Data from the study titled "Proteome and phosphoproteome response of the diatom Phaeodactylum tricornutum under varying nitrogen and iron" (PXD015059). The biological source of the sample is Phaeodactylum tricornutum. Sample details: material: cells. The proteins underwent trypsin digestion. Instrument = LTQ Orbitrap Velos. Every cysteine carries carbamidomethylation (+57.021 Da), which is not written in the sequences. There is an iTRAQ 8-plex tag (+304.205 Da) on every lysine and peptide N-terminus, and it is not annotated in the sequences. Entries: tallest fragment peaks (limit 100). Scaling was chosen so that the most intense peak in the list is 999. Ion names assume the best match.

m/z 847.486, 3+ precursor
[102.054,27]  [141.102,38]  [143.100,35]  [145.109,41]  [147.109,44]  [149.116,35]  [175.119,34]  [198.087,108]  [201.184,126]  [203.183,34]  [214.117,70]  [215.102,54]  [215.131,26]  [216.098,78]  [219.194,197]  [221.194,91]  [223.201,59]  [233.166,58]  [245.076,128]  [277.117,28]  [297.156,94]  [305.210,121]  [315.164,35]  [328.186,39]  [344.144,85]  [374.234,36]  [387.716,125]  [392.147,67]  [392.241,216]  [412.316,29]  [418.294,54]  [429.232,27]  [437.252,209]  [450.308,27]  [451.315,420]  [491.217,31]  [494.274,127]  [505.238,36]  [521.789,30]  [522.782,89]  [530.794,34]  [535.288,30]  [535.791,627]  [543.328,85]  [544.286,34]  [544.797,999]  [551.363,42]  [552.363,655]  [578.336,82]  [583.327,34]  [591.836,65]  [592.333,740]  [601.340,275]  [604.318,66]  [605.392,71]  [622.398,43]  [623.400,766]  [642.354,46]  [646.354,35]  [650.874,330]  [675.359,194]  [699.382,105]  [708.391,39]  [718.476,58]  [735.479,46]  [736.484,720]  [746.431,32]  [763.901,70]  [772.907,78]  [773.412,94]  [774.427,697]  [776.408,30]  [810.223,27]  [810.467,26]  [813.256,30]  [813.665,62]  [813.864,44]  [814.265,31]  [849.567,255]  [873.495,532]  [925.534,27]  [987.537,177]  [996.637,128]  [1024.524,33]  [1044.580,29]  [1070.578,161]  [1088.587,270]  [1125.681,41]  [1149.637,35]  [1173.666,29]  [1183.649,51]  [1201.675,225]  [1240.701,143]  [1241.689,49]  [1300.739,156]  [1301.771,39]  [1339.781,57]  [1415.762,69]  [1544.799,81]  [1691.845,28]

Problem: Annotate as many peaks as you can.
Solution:
623.400 y3
736.484 y4
774.427 b5
552.363 y2
873.495 b6
451.315 y1
1088.587 b8
849.567 y5
1201.675 b9
392.241 b1
675.359 b4
987.537 b7
1070.578 b8-18
1300.739 b10
1240.701 y8
996.637 y6
245.076 internal DE
305.210 cleaved tag
198.087 internal NT-18
297.156 internal VNT-18
344.144 internal VDE
1544.799 b12
216.098 internal NT
605.392 y3-18
214.117 internal VN
1415.762 b11
604.318 b3
718.476 y4-18
1339.781 y9
215.102 internal VD
1183.649 b9-18
1125.681 y7
328.186 internal LVD
315.164 internal VNT
746.431 a5
1173.666 a9
277.117 internal EF
102.054 Imm-E
429.232 internal TLVD

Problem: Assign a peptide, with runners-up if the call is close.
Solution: SPDAVVNTLVDEFILATK
Conf.: 0.99

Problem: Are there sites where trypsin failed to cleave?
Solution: Zero missed sites.

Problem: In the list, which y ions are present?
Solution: y1, y2, y3, y4, y5, y6, y7, y8 and y9.

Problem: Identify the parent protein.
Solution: Uncharacterized protein (PHATRDRAFT_43076, B7FQJ3), residues 135 to 152.